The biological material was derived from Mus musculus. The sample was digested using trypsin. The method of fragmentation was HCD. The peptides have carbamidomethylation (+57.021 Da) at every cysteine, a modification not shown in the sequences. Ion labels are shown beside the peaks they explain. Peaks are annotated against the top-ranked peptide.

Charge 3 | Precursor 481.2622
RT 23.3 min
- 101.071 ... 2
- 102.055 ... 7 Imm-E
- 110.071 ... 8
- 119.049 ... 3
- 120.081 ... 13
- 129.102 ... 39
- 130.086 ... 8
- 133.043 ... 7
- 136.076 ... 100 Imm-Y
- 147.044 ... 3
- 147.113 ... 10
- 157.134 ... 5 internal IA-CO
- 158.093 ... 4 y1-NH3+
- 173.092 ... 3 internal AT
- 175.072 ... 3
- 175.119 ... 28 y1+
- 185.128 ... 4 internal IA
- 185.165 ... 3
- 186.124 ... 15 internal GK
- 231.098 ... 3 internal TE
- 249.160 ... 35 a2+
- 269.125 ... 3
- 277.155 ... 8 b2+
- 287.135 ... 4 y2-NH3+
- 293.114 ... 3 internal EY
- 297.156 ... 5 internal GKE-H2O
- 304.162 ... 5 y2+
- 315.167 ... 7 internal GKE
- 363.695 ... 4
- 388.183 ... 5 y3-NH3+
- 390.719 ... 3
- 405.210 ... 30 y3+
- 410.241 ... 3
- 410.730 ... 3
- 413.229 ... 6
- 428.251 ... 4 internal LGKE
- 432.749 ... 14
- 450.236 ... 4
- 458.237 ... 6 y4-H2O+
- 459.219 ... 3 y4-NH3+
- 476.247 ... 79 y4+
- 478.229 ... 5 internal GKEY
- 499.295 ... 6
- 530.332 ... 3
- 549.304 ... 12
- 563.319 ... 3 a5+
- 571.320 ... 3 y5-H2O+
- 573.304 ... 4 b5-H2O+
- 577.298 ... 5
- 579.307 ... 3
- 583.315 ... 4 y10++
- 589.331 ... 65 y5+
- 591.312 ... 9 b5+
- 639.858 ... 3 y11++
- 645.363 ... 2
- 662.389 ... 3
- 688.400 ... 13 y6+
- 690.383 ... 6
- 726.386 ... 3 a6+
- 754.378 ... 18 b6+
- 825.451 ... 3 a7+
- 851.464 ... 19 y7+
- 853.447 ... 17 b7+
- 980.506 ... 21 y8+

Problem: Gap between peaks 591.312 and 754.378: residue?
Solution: Difference 163.066, in line with tyrosine (Y) (residue mass 163.063).

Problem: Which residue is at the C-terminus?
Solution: Arginine, R.

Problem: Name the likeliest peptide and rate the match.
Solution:
  YLGKEYVIATER [99%]

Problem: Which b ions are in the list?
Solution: b2, b5, b6 and b7.

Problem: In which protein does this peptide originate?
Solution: Lactotransferrin (Ltf, P08071), residues 678 to 689.